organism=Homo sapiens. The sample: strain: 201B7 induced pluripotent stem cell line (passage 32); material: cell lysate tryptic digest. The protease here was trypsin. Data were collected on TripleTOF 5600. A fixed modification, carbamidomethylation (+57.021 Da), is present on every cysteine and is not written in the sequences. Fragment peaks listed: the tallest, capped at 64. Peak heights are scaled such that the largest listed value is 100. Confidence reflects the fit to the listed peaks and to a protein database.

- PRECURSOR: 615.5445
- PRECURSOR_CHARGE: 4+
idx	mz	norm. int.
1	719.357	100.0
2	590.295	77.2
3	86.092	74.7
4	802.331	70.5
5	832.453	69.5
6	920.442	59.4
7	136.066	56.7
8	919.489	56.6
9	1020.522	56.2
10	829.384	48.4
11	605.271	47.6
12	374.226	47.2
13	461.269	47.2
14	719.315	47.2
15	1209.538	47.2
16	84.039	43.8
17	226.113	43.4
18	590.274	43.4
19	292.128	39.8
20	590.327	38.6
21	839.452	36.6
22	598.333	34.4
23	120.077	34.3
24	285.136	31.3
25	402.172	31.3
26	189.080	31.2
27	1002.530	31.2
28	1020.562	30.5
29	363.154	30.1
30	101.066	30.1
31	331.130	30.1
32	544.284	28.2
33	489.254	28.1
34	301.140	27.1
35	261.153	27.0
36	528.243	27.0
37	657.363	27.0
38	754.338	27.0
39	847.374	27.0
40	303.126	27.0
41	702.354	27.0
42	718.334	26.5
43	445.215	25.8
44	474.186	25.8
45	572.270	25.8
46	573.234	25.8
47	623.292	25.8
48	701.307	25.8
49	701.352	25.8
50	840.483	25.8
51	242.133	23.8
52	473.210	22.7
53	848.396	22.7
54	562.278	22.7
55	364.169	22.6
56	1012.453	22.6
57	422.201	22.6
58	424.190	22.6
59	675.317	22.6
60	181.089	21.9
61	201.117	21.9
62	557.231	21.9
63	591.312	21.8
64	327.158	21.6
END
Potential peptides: {"TSTSNVEQYQAMVTSLEESLNK": "fairly high, 90%"}
Modified residues: none | Monoisotopic mass: 2458.1533 Da | Matched intensity: 32% | Cleavages seen: 10 of 21 | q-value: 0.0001 | Taxon: Homo sapiens | Order not fixed by the main ion series: T1-V6, Y9-A11, M12-V13, S19-L20, N21-K22
Matched peaks:
mz,ion
261.15,y2
461.27,y4
474.19,b5-NH3
562.28,a6
572.27,b6-H2O
590.27,b6
701.31,b7-H2O
701.35,y6-H2O
719.32,b7
719.36,y6
829.38,b8-H2O
832.45,y7
847.37,b8
919.49,y8
1002.53,y9-H2O
1020.52,y9
1209.54,b11